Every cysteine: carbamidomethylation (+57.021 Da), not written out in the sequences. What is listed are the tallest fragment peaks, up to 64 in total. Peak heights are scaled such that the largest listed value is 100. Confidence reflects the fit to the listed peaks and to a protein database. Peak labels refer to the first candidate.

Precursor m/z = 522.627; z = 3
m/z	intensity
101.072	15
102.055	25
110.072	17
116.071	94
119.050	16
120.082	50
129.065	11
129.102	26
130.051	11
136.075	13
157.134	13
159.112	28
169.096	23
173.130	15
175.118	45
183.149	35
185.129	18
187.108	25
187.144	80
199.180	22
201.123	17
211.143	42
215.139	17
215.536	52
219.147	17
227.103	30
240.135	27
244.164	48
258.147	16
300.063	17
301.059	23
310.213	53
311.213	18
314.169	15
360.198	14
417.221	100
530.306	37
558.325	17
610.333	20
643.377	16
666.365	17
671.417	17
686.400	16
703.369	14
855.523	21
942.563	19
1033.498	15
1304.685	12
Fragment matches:
101.072 a2
102.055 Imm-E
129.065 b2
175.118 y1
360.198 y4
417.221 y5
530.306 y6
643.377 y7
Match: AGEPPLTGSLLIGGAGR
Chance of being right: 90%
Formula: C68H116N20O22
Calculated monoisotopic mass: 1564.8573 Da
Bonds covered: 6 of 16
Species: Mycobacterium tuberculosis

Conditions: Derived from Mycobacterium tuberculosis. Cells grown statically in Middlebrook 7H9 with OADC, bead-beating lysis, SDS/DTT, 1D SDS-PAGE, in-gel trypsin digestion (fractionated or total load), C18 cleanup; nano-LC C18 with Q Exactive HF, data-dependent top-25 HCD. Sample conditions: material: cells; medium: Middlebrook 7H9 with OADC; extract: whole-cell lysate, in-gel trypsin digest. Proteins were digested with trypsin.